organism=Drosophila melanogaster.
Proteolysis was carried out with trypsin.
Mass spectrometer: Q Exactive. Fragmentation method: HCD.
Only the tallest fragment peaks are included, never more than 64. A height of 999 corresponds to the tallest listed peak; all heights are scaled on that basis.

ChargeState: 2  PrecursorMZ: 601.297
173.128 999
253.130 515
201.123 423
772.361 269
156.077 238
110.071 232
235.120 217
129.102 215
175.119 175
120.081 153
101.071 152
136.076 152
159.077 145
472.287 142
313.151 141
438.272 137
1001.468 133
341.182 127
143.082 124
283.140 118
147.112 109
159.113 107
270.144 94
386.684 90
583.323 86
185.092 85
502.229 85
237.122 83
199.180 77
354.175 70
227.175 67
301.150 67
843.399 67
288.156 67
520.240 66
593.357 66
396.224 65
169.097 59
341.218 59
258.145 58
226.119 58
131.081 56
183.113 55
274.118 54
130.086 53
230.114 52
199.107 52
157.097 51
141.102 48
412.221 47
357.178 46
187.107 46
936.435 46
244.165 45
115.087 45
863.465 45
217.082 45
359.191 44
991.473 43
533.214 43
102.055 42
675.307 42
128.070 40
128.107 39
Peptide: TVSAAPSSFTPH 99%
Mods: none; Elemental formula: C53H80N14O18; Theoretical neutral mass: 1200.5775 Da; Matched intensity: 65%; Cleavages seen: 8 of 11; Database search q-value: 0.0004; Source protein: Cyclin-dependent kinase 12 (Cdk12, Q9VP22); Protein's organism: Drosophila melanogaster; Observed mass: 1200.579 Da; Specificity: one end was not made by the enzyme
Ion assignments: 156.077: y1; 253.130: y2; 354.175: y3; 675.307: y6; 772.361: y7; 386.684: y7^2; 843.399: y8; 1001.468: y10; 201.123: b2; 288.156: b3; 359.191: b4; 235.120: y2-18; 183.113: b2-18; 270.144: b3-18; 341.182: b4-18; 412.221: b5-18; 173.128: a2; 115.087: int(AA-28); 131.081: int(SA-28); 141.102: int(AP-28); 143.082: int(AA); 157.097: int(PS-28); 159.077: int(SA); 159.113: int(VS-28); 169.097: int(AP); 185.092: int(PS); 187.107: int(VS); 199.107: int(TP); 230.114: int(SAA); 258.145: int(VSA); 520.240: int(PSSFT); 110.071: Imm-H; 120.081: Imm-F